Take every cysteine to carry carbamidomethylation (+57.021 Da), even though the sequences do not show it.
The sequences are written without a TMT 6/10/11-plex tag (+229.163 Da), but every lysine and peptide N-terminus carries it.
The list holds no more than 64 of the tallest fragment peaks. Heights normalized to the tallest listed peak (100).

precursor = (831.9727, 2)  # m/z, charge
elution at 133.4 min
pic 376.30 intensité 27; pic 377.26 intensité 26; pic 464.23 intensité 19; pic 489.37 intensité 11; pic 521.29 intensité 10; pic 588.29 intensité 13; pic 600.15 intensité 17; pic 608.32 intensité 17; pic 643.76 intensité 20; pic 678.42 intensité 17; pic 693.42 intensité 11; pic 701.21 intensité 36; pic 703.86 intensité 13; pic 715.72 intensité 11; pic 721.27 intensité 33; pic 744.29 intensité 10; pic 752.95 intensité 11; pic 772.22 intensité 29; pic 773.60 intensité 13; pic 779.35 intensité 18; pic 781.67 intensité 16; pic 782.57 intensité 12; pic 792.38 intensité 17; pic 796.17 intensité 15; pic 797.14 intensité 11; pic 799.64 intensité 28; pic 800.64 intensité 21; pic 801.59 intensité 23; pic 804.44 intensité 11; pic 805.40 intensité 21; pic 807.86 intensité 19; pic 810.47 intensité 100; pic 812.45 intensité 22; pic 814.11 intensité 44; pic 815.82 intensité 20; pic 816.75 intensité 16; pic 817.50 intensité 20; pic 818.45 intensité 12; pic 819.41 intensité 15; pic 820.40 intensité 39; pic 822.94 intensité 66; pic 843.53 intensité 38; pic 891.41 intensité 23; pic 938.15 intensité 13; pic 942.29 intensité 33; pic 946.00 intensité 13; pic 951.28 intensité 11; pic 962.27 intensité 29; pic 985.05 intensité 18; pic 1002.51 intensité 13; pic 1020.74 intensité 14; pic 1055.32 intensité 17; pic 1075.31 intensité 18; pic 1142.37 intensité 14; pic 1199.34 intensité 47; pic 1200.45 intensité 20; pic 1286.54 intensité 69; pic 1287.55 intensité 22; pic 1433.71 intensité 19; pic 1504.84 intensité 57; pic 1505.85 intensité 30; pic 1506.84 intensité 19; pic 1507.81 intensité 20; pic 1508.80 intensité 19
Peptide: FSGSLVAALSATGPR
Reliability: 99%
Alternative assignments: none in contention
Formula: C71[13C]4H124N19[15N]O22
Explained intensity: 44%
Bond coverage: 9 of 14
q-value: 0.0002
Protein: Endosomal/lysosomal proton channel TMEM175 (TMEM175, Q9BSA9)
Protein's organism: Homo sapiens
Observed mass: 1661.931 Da
Stretches of unproven order: S10-R15
Marked peaks: b2 464.23; b3 521.29; y6 588.29; y13²⁺ 600.15; b4 608.32; y14²⁺ 643.76; y7 701.21; b5 721.27; y8 772.22; a6 792.38; b6 820.40; prec-H2O²⁺ 822.94; y9 843.53; b7 891.41; y10 942.29; b8 962.27; y11 1055.32; b9 1075.31; y12 1142.37; y13 1199.34; y13 M+1 1200.45; y14 1286.54; y14 M+1 1287.55

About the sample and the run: The biological source of the sample is Homo sapiens. The sample: run type: fraction series; material: hiPSC-derived pancreatic endocrine cells and adult pancreatic islets (mixed in TMT pool); extract: basic pH reversed-phase peptide fraction. Digestion enzyme: trypsin. Acquisition: CID on Orbitrap Fusion. Fragment m/z values are accurate only to about 0.5.